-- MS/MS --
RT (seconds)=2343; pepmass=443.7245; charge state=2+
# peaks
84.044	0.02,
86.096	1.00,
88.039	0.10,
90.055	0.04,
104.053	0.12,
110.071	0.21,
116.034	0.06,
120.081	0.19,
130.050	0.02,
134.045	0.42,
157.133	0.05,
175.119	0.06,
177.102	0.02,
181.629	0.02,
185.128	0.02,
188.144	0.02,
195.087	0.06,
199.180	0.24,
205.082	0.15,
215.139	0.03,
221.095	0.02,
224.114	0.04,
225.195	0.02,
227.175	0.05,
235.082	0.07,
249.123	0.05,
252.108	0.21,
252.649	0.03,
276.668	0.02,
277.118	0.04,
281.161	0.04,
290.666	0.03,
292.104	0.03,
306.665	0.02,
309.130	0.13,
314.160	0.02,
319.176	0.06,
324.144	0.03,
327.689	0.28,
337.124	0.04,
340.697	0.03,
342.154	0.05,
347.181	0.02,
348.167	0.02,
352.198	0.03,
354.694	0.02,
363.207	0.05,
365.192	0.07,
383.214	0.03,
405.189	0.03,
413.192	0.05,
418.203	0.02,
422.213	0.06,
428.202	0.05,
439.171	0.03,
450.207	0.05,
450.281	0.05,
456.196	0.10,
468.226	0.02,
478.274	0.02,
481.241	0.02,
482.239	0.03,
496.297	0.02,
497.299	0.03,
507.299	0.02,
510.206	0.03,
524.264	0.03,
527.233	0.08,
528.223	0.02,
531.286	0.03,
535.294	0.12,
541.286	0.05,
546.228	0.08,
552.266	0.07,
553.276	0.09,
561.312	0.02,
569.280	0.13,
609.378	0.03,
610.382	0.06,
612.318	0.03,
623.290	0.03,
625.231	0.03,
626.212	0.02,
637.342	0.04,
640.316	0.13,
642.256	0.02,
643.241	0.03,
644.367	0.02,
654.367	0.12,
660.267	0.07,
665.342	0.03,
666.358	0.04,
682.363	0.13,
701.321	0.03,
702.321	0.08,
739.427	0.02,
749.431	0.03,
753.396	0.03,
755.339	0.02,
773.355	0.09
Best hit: LLNHGFAD - 0.99
Modified residues: none
Formula: C40H59N11O12
Theoretical neutral mass: 885.4345 Da
Termini: one end was not made by the enzyme
Order taken from the database: none
Labelled peaks:
immonium L/I 86.096
immonium D 88.039
immonium H 110.071
y1-H2O 116.034
immonium F 120.081
y1 134.045
internal-HG 195.087
a2 199.180
y2 205.082
internal-NH-CO 224.114
b2 227.175
internal-NH 252.108
internal-NHG 309.130
internal-HGF 342.154
internal-LNH 365.192
internal-HGFA 413.192
internal-LNHG 422.213
a4 450.281
internal-NHGF 456.196
b4 478.274
a5 507.299
y5-H2O 528.223
b5 535.294
y5 546.228
y6-H2O 642.256
y6-NH3 643.241
a6 654.367
y6 660.267
b6-NH3 665.342
b6 682.363
b7 753.396
y7-H2O 755.339
y7 773.355

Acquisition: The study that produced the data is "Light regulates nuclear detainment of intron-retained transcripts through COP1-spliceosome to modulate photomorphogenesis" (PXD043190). Species: Arabidopsis thaliana. Conditions of this sample: genotype: DCS2 overexpression (YFP tag); treatment: immunoprecipitation bait DCS2 (YFP tag). The protein sample was treated with trypsin for digestion. Fragmentation by HCD; spectra measured on Orbitrap Fusion.